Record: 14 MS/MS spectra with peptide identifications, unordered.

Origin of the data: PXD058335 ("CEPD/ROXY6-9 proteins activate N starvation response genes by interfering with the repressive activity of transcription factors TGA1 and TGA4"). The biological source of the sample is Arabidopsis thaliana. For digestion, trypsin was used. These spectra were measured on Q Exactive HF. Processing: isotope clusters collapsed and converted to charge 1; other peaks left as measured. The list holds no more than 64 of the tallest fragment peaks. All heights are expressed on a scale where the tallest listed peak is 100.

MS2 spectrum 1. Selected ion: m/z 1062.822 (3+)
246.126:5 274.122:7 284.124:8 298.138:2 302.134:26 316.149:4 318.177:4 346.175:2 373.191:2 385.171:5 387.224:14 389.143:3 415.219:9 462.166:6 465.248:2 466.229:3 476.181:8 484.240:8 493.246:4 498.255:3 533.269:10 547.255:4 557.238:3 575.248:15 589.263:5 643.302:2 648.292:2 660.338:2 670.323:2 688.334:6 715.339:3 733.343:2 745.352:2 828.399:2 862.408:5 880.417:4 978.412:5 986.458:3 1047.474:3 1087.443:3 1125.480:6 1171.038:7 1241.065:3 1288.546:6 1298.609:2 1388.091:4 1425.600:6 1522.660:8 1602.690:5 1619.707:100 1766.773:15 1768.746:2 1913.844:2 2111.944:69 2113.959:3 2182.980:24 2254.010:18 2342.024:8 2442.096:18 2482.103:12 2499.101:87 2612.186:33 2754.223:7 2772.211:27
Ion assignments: 318.18 -> y3 +GNK | 533.27 -> y5 +SQ | 648.29 -> y6 +D | 978.41 -> y9 +SNE | 1125.48 -> y10 +F | 1288.55 -> y11 +Y | 1425.60 -> y12 +H | 1522.66 -> y13 +P | 1619.71 -> y14 +P | 1766.77 -> y15 +F | 1913.84 -> y16 +F | 2111.94 -> y18 +PT | 2182.98 -> y19 +A | 2254.01 -> y20 +A | 1171.04 -> y21^2+ +S | 2442.10 -> y22 +T | 2499.10 -> y23 +G | 2612.19 -> y24 +I | 2772.21 -> y25 +C[+57.0215] | 302.13 -> b3 +VSD | 415.22 -> b4 +I | 575.25 -> b5 +C[+57.0215] | 688.33 -> b6 +I | 745.35 -> b7 +G | 1602.69 -> y14-NH3 | 1047.47 -> y18-H2O^2+ | 2482.10 -> y23-NH3 | 1241.07 -> y23-H2O^2+ | 2754.22 -> y25-H2O | 284.12 -> b3-H2O | 557.24 -> b5-H2O | 670.32 -> b6-H2O | 828.40 -> b8-H2O | 986.46 -> b10-H2O | 387.22 -> a4 | 547.26 -> a5 | 660.34 -> a6 | 246.13 -> internal IC[+57.0215]-CO | 274.12 -> internal IC[+57.0215] | 298.14 -> internal SDI-H2O | 316.15 -> internal SDI | 346.18 -> internal PTF | 476.18 -> internal SDIC[+57.0215] | 493.25 -> internal PTFF
Candidates, best first:
1) VSDIC[+57.0215]IGTSAAPTFFPPHYFSNEDSQGNK (confidence 99%)

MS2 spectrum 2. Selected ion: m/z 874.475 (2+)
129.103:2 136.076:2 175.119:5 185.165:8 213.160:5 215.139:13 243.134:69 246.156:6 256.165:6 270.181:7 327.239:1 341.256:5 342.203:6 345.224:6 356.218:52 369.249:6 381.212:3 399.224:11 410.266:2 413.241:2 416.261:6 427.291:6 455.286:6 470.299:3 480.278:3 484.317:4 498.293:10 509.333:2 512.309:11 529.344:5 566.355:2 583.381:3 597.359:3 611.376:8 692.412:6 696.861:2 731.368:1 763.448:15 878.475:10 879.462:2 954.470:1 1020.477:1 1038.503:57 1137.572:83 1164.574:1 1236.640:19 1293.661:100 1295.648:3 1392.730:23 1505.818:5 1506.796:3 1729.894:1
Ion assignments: 175.12 -> y1 +R | 246.16 -> y2 +A | 345.22 -> y3 +V | 416.26 -> y4 +A | 529.34 -> y5 +L | 692.41 -> y6 +Y | 763.45 -> y7 +A | 878.48 -> y8 +D | 1038.50 -> y9 +C[+57.0215] | 1137.57 -> y10 +V | 1236.64 -> y11 +V | 1293.66 -> y12 +G | 1392.73 -> y13 +V | 1505.82 -> y14 +L | 243.13 -> b2 +IE | 356.22 -> b3 +L | 455.29 -> b4 +V | 512.31 -> b5 +G | 611.38 -> b6 +V | 215.14 -> a2 | 427.29 -> a4 | 583.38 -> a6 | 185.17 -> internal LV-CO | 213.16 -> internal LV | 256.17 -> internal VGV | 270.18 -> internal LVG | 342.20 -> internal ELV | 369.25 -> internal LVGV | 399.22 -> internal ELVG | 136.08 -> Imm-Y
Candidates, best first:
1) IELVGVVC[+57.0215]DAYLAVAR (confidence 99%)

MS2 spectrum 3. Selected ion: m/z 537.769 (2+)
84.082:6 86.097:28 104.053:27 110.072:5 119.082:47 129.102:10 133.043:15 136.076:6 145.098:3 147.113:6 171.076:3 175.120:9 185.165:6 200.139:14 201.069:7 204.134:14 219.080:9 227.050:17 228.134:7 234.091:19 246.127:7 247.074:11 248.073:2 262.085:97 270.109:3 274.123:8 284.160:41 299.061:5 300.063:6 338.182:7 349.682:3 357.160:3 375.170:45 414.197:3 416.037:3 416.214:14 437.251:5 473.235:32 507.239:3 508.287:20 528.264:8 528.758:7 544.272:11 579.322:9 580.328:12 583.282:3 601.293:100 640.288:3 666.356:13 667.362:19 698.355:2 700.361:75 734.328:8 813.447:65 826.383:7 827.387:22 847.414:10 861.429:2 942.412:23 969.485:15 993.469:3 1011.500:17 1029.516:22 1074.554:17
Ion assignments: 147.11 -> y1 +K | 204.13 -> y2 +G | 416.21 -> y4 +PD | 473.24 -> y5 +G | 544.27 -> y6 +A | 601.29 -> y7 +G | 700.36 -> y8 +V | 813.45 -> y9 +L | 262.09 -> b2 +TC[+57.0215] | 375.17 -> b3 +L | 129.10 -> y1-H2O | 583.28 -> y7-H2O | 357.16 -> b3-H2O | 234.09 -> a2 | 528.76 -> precursor-H2O^2+ | 228.13 -> internal VGA | 246.13 -> internal C[+57.0215]L-CO | 270.11 -> internal GPD | 274.12 -> internal C[+57.0215]L | 84.08 -> Imm-K-NH3 | 86.10 -> Imm-L/I | 133.04 -> Imm-C(cam)
Candidates, best first:
1) TC[+57.0215]LVGAGPDGK (confidence 90%)

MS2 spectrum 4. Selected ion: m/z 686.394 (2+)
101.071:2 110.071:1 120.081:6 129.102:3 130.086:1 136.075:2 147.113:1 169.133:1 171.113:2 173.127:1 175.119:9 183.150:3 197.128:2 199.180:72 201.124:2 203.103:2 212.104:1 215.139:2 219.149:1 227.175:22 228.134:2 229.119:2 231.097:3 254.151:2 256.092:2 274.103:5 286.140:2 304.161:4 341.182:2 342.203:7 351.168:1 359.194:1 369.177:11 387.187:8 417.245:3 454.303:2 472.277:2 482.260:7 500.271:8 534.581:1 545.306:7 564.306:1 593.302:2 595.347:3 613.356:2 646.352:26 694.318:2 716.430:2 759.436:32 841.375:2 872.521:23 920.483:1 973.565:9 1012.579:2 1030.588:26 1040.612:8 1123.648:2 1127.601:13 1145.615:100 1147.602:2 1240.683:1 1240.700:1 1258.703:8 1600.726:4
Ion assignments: 175.12 -> y1 +R | 304.16 -> y2 +E | 417.25 -> y3 +I | 545.31 -> y4 +Q | 646.35 -> y5 +T | 759.44 -> y6 +L | 872.52 -> y7 +L | 973.57 -> y8 +T | 1030.59 -> y9 +G | 1145.62 -> y10 +D | 1258.70 -> y11 +I | 227.18 -> b2 +II | 342.20 -> b3 +D | 500.27 -> b5 +GT | 613.36 -> b6 +L | 1012.58 -> y9-H2O | 1127.60 -> y10-H2O | 564.31 -> y10-H2O^2+ | 1240.68 -> y11-H2O | 482.26 -> b5-H2O | 595.35 -> b6-H2O | 199.18 -> a2 | 472.28 -> a5 | 197.13 -> internal TL-H2O | 201.12 -> internal ID-CO | 215.14 -> internal TL | 229.12 -> internal ID | 256.09 -> internal DGT-H2O | 274.10 -> internal DGT | 286.14 -> internal IDG | 387.19 -> internal IDGT | 101.07 -> Imm-Q
Candidates, best first:
1) IIDGTLLTQIER (confidence 99%)

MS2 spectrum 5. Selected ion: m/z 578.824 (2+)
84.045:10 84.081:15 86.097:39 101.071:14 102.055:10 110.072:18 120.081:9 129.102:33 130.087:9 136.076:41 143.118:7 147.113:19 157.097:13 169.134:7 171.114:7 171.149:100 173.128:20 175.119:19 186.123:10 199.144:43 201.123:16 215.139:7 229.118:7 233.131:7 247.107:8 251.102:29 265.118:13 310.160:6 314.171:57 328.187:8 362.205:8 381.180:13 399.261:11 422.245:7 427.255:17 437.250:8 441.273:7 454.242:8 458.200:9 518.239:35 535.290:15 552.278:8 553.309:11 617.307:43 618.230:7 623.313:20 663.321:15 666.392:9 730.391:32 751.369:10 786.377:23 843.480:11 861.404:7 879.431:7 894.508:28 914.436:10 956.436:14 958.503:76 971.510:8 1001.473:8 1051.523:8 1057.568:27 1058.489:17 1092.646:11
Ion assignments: 147.11 -> y1 +K | 381.18 -> y3 +M[+15.9949]S | 518.24 -> y4 +H | 617.31 -> y5 +V | 730.39 -> y6 +I | 843.48 -> y7 +L | 422.25 -> y7^2+ | 958.50 -> y8 +D | 1057.57 -> y9 +V | 199.14 -> b2 +VV | 314.17 -> b3 +D | 427.26 -> b4 +L | 129.10 -> y1-H2O | 130.09 -> y1-NH3 | 454.24 -> y4-CH4SO | 553.31 -> y5-CH4SO | 666.39 -> y6-CH4SO | 894.51 -> y8-CH4SO | 171.15 -> a2 | 399.26 -> a4 | 201.12 -> internal DL-CO | 229.12 -> internal DL | 328.19 -> internal VDL | 441.27 -> internal VDLI | 84.08 -> Imm-K-NH3 | 86.10 -> Imm-L/I | 110.07 -> Imm-H
Candidates, best first:
1) VVDLIVHM[+15.9949]SK (confidence 99%)

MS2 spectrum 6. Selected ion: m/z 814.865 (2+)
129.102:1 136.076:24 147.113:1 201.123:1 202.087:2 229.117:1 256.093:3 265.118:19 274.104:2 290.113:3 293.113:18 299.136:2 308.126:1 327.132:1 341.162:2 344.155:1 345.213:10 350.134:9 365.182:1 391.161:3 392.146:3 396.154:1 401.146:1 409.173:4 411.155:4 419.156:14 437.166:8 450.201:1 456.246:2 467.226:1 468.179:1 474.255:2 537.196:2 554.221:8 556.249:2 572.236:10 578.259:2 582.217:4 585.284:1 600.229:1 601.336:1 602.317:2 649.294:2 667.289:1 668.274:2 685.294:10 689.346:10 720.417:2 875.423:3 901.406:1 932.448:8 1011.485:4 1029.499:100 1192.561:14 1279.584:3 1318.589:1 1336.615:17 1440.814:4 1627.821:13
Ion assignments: 147.11 -> y1 +K | 345.21 -> y3 +PT | 474.26 -> y4 +E | 602.32 -> y5 +Q | 689.35 -> y6 +S | 875.42 -> y7 +W | 932.45 -> y8 +G | 1029.50 -> y9 +P | 1192.56 -> y10 +Y | 1279.58 -> y11 +S | 1336.62 -> y12 +G | 293.11 -> b2 +YE | 350.13 -> b3 +G | 437.17 -> b4 +S | 600.23 -> b5 +Y | 129.10 -> y1-H2O | 456.25 -> y4-H2O | 585.28 -> y5-NH3 | 1011.49 -> y9-H2O | 419.16 -> b4-H2O | 582.22 -> b5-H2O | 265.12 -> a2 | 409.17 -> a4 | 572.24 -> a5 | 256.09 -> internal EGS-H2O | 274.10 -> internal EGS | 290.11 -> internal GSY-H2O | 308.13 -> internal GSY | 341.16 -> internal PGW | 556.25 -> internal PGWSQ | 685.29 -> internal PGWSQE | 136.08 -> Imm-Y
Candidates, best first:
1) YEGSYPGWSQEPTK (confidence 99%)

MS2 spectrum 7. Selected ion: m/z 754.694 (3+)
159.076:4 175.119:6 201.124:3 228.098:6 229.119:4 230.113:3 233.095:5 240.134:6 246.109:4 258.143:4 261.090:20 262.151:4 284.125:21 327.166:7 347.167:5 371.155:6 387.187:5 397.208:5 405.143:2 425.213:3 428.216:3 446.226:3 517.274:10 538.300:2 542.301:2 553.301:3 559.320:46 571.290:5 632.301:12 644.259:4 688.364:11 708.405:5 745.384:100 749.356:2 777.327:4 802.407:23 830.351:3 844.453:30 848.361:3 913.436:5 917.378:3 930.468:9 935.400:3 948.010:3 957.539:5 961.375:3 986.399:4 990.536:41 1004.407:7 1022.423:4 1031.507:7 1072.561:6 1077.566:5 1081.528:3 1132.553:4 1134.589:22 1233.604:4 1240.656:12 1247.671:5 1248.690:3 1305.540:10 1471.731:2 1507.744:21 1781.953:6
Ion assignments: 175.12 -> y1 +R | 262.15 -> y2 +S | 559.32 -> y5 +PSL | 688.36 -> y6 +E | 745.38 -> y7 +G | 844.45 -> y8 +V | 957.54 -> y9 +L | 1072.56 -> y10 +D | 1240.66 -> y12 +PA | 159.08 -> b2 +SA | 246.11 -> b3 +S | 446.23 -> b5 +VT | 777.33 -> b8 +SED | 848.36 -> b9 +A | 935.40 -> b10 +S | 1022.42 -> b11 +S | 1305.54 -> b14 +PAD | 228.10 -> b3-H2O | 327.17 -> b4-H2O | 428.22 -> b5-H2O | 830.35 -> b9-H2O | 917.38 -> b10-H2O | 201.12 -> internal VT | 229.12 -> internal DL | 240.13 -> internal ASV-H2O | 258.14 -> internal ASV | 284.13 -> internal PAD | 371.16 -> internal SPAD | 397.21 -> internal PADL | 553.30 -> internal PADLVG
Candidates, best first:
1) SASVTSEDASSPADLVGEPSLSR (confidence 99%)

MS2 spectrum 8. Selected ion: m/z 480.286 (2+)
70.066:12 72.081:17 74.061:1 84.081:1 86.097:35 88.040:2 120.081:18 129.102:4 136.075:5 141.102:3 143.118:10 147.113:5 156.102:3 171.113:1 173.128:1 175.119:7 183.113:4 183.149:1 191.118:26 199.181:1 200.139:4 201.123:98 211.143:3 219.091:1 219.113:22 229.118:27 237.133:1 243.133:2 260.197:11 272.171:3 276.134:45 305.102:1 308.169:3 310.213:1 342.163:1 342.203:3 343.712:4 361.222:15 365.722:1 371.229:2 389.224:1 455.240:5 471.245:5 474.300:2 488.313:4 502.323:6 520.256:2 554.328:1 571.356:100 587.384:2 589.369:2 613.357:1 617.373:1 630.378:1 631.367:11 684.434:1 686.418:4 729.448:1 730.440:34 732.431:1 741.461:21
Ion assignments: 175.12 -> y1 +R | 361.22 -> y3 +VS | 474.30 -> y4 +L | 571.36 -> y5 +P | 684.43 -> y6 +I | 741.46 -> y7 +G | 371.23 -> y7^2+ | 219.11 -> b2 +AF | 276.13 -> b3 +G | 389.22 -> b4 +I | 554.33 -> y5-NH3 | 191.12 -> a2 | 143.12 -> internal GI-CO | 171.11 -> internal GI | 183.15 -> internal IP-CO | 211.14 -> internal IP | 310.21 -> internal PLV | 70.07 -> Imm-P | 72.08 -> Imm-V | 86.10 -> Imm-L/I | 120.08 -> Imm-F
Candidates, best first:
1) AFGIPLVSR (confidence 99%)

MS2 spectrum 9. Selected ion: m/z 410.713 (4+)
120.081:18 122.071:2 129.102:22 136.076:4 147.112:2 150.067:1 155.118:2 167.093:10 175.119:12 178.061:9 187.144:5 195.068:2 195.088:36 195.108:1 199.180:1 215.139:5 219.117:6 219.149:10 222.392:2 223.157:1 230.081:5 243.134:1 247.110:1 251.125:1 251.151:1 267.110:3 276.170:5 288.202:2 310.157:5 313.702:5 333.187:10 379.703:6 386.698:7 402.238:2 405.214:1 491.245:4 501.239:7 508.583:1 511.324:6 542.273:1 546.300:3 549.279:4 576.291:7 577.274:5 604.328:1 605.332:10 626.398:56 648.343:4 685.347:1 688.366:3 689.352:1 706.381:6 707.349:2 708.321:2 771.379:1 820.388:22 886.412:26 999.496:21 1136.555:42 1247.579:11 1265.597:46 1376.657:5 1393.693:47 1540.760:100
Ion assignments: 175.12 -> y1 +R | 501.24 -> y5 | 251.13 -> y5^2+ | 771.38 -> y8 +GGR | 886.41 -> y9 +D | 999.50 -> y10 +L | 1136.56 -> y11 +H | 1265.60 -> y12 +E | 1393.69 -> y13 +K | 1540.76 -> y14 +F | 491.25 -> y10-H2O^2+ | 1247.58 -> y12-H2O | 1376.66 -> y13-NH3 | 219.15 -> a2 | 223.16 -> internal HL-CO | 251.15 -> internal HL | 267.11 -> internal EH | 276.17 -> internal FK | 405.21 -> internal FKE | 542.27 -> internal FKEH | 120.08 -> Imm-F
Candidates, best first:
1) VFKEHLDGGRPGGDR (confidence 99%)

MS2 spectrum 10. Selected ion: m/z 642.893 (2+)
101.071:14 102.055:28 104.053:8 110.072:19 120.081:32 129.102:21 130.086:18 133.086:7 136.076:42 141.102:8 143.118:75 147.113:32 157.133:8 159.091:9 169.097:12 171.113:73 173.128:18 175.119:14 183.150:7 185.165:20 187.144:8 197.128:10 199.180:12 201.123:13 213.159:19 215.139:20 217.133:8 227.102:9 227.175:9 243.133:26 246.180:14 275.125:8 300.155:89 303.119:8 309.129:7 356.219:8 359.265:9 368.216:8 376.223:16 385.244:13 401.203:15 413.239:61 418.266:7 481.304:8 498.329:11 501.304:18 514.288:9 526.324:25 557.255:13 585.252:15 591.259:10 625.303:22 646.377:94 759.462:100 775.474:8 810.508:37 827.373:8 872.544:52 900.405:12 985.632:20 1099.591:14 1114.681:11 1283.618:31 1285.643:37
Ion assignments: 147.11 -> y1 +K | 246.18 -> y2 +V | 359.27 -> y3 +I | 646.38 -> y6 +GTE | 759.46 -> y7 +L | 872.54 -> y8 +I | 985.63 -> y9 +L | 1114.68 -> y10 +E | 171.11 -> b2 +GI | 300.16 -> b3 +E | 413.24 -> b4 +L | 526.32 -> b5 +I | 129.10 -> y1-H2O | 130.09 -> y1-NH3 | 143.12 -> a2 | 385.24 -> a4 | 498.33 -> a5 | 185.17 -> internal IV-CO | 199.18 -> internal LI-CO | 213.16 -> internal IV | 215.14 -> internal IE-CO | 227.18 -> internal LI | 243.13 -> internal IE | 356.22 -> internal IEL | 401.20 -> internal LGTE | 102.06 -> Imm-E
Candidates, best first:
1) GIELILGTEIVK (confidence 99%)

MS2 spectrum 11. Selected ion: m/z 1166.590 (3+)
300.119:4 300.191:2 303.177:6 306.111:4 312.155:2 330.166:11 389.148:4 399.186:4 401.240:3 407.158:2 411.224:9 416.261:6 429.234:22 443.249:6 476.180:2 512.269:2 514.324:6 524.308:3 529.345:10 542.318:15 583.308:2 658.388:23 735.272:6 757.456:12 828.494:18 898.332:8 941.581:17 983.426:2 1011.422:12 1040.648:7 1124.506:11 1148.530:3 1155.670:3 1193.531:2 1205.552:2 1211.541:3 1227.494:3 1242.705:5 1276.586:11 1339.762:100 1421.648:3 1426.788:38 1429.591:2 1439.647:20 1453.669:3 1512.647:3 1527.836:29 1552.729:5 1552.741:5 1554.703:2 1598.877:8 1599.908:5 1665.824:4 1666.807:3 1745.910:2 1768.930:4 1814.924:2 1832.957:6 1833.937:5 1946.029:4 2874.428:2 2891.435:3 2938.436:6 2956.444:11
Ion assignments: 303.18 -> y2 +QR | 416.26 -> y3 +L | 529.35 -> y4 +L | 658.39 -> y5 +E | 757.46 -> y6 +V | 828.49 -> y7 +A | 941.58 -> y8 +L | 1040.65 -> y9 +V | 1155.67 -> y10 +D | 1242.71 -> y11 +S | 1339.76 -> y12 +P | 1426.79 -> y13 +S | 1527.84 -> y14 +T | 1598.88 -> y15 +A | 1745.91 -> y16 +M[+15.9949] | 1832.96 -> y17 +S | 1946.03 -> y18 +I | 2956.44 -> y27 | 300.19 -> b3 +VIS | 429.23 -> b4 +E | 542.32 -> b5 +L | 1148.53 -> b10 | 1205.55 -> b11 +G | 1276.59 -> b12 +A | 1439.65 -> b13 +Y | 1552.73 -> b14 +I | 1665.82 -> b15 +I | 1814.92 -> y17-H2O | 2938.44 -> y27-H2O | 411.22 -> b4-H2O | 524.31 -> b5-H2O | 1421.65 -> b13-H2O | 401.24 -> a4 | 514.32 -> a5 | 300.12 -> internal PSD | 306.11 -> internal SM[+15.9949]A | 312.16 -> internal ISE-H2O | 330.17 -> internal ISE | 399.19 -> internal PSDV | 407.16 -> internal SM[+15.9949]AT | 443.25 -> internal ISEL | 512.27 -> internal PSDVL | 583.31 -> internal PSDVLA
Candidates, best first:
1) VISELPSDC[+57.0215]FGAYIISM[+15.9949]ATSPSDVLAVELLQR (confidence 99%)

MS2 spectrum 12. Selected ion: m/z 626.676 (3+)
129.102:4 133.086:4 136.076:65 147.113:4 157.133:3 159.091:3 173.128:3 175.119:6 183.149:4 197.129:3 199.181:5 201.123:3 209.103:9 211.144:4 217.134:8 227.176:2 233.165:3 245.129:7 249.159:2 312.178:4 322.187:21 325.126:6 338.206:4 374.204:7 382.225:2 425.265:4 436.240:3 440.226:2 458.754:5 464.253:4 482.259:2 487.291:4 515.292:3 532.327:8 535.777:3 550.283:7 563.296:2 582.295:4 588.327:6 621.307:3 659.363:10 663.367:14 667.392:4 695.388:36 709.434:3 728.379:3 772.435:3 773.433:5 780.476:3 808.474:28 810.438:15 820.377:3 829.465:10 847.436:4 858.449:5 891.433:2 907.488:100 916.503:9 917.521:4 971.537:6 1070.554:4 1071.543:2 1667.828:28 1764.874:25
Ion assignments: 147.11 -> y1 +K | 436.24 -> y4 +TTS | 550.28 -> y5 +N | 663.37 -> y6 +L | 810.44 -> y7 +F | 907.49 -> y8 +P | 1070.55 -> y9 +Y | 535.78 -> y9^2+ | 209.10 -> b2 +AH | 322.19 -> b3 +I | 532.33 -> b5 +PL | 695.39 -> b6 +Y | 808.47 -> b7 +L | 971.54 -> b8 +Y | 129.10 -> y1-H2O | 667.39 -> a6 | 780.48 -> a7 | 183.15 -> internal IP-CO | 211.14 -> internal IP | 217.13 -> internal PF-CO | 245.13 -> internal PF | 487.29 -> internal IPLY | 136.08 -> Imm-Y
Candidates, best first:
1) AHIPLYLYPFLNTTSK (confidence 99%)

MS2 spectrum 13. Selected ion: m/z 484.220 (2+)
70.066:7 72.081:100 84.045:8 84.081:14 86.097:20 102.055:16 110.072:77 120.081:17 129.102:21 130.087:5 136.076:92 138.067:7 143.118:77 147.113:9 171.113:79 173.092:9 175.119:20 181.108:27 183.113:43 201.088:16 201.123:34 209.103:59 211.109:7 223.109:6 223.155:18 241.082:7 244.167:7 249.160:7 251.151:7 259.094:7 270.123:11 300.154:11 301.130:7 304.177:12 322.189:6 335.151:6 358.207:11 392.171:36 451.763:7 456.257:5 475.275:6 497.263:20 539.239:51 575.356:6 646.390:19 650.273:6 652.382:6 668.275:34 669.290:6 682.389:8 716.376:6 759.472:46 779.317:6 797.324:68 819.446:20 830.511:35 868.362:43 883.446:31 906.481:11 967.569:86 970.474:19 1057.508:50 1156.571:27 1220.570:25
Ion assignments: 175.12 -> y1 +R | 335.15 -> y2 +C[+57.0215] | 392.17 -> y3 +G | 539.24 -> y4 +F | 270.12 -> y4^2+ | 668.28 -> y5 +E | 797.32 -> y6 +E | 868.36 -> y7 +A | 171.11 -> b2 +VA | 300.15 -> b3 +E | 650.27 -> y5-H2O | 779.32 -> y6-H2O | 143.12 -> a2 | 72.08 -> Imm-V | 84.05 -> Imm-E-H2O | 102.06 -> Imm-E | 120.08 -> Imm-F
Candidates, best first:
1) VAEEFGC[+57.0215]R (confidence 99%)

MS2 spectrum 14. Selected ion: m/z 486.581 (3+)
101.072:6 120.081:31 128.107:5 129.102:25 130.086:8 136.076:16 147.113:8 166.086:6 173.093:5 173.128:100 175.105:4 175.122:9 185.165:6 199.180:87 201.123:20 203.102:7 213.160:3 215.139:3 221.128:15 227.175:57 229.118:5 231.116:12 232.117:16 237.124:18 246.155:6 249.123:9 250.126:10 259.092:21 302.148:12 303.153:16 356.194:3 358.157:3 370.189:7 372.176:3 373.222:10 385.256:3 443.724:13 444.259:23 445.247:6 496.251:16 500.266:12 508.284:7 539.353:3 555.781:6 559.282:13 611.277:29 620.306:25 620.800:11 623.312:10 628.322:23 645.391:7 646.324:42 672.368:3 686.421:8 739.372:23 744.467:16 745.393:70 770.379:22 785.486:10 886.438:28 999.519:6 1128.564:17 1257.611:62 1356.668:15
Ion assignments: 246.16 -> y2 +AR | 496.25 -> y4 +YS | 611.28 -> y5 +D | 739.37 -> y6 +K | 370.19 -> y6^2+ | 886.44 -> y7 +F | 443.72 -> y7^2+ | 999.52 -> y8 +I | 500.27 -> y8^2+ | 1128.56 -> y9 +E | 1257.61 -> y10 +E | 1356.67 -> y11 +V | 201.12 -> b2 +TV | 555.78 -> y9-H2O^2+ | 620.31 -> y10-H2O^2+ | 620.80 -> y10-NH3^2+ | 173.13 -> a2 | 229.12 -> internal VE | 259.09 -> internal EE | 358.16 -> internal VEE | 372.18 -> internal EEI | 120.08 -> Imm-F | 136.08 -> Imm-Y
Candidates, best first:
1) TVEEIFKDYSAR (confidence 99%)